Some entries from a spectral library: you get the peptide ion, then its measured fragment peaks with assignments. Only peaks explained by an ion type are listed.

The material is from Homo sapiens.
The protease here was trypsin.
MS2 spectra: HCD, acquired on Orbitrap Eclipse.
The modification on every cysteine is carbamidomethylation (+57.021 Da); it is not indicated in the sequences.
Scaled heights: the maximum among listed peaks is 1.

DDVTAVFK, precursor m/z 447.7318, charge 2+
120.081   0.530 [immonium F]
129.102   0.471 [y1-H2O]
147.113   0.516 [y1]
203.066   0.341 [a2]
231.061   0.331 [b2]
272.162   0.173 [int. VTA]
294.181   0.736 [y2]
393.252   0.268 [y3]
464.289   0.283 [y4]
565.332   1.000 [y5]
664.407   0.489 [y6]
How sure: 0.99

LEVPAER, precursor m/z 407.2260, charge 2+
158.091   0.034 [y1-NH3]
175.118   0.157 [y1]
197.128   0.065 [int. VP]
215.139   0.473 [a2]
236.628   0.162 [y4^2]
243.134   0.655 [b2]
286.160   0.028 [y5^2]
298.141   0.031 [int. PAE]
304.164   0.023 [y2]
358.170   0.027 [y3-NH3]
375.199   0.059 [y3]
455.226   0.109 [y4-NH3]
472.251   1.000 [y4]
554.288   0.029 [y5-NH3]
571.319   0.532 [y5]
700.362   0.219 [y6]
How sure: 0.99